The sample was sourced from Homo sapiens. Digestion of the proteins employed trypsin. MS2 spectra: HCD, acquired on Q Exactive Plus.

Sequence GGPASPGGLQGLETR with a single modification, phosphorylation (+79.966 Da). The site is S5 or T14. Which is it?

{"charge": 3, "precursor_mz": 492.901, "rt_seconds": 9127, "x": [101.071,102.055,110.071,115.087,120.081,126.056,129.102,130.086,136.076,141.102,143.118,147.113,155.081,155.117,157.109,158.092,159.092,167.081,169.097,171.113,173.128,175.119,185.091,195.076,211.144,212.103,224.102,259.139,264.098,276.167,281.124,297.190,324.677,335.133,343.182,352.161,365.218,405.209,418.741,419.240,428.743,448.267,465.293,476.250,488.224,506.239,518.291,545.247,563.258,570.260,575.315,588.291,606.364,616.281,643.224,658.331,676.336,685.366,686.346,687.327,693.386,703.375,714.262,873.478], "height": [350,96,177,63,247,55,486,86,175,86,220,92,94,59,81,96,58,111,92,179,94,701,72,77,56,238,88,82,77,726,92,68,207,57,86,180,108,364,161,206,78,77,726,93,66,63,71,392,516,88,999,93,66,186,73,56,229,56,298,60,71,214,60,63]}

The ions y2 at 276.167, y3 at 405.209 and y5 at 575.315 fit S5 and not T14. It sits on S5: GGPAS(ph)PGGLQGLETR.

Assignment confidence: 99%
Ion assignments: y5 (575.32); y2 (276.17); y1 (175.12); b8-H3PO4 (563.26); y3 (405.21); imm Q (101.07); y6-NH3 (686.35); b3 (212.10); b9-H3PO4 (676.34); internal GL-CO (143.12); y6 (703.38); b5-H3PO4 (352.16); internal GL (171.11); imm E (102.06); y1-NH3 (158.09); internal GP (155.08); internal PA (169.10); internal PA-CO (141.10); y6-H2O++ (343.18); y2-NH3 (259.14); y1-H2O (157.11); b8-H2O (643.22); y4 (518.29); y8 (873.48); b7-H3PO4 (506.24); y6-H2O (685.37)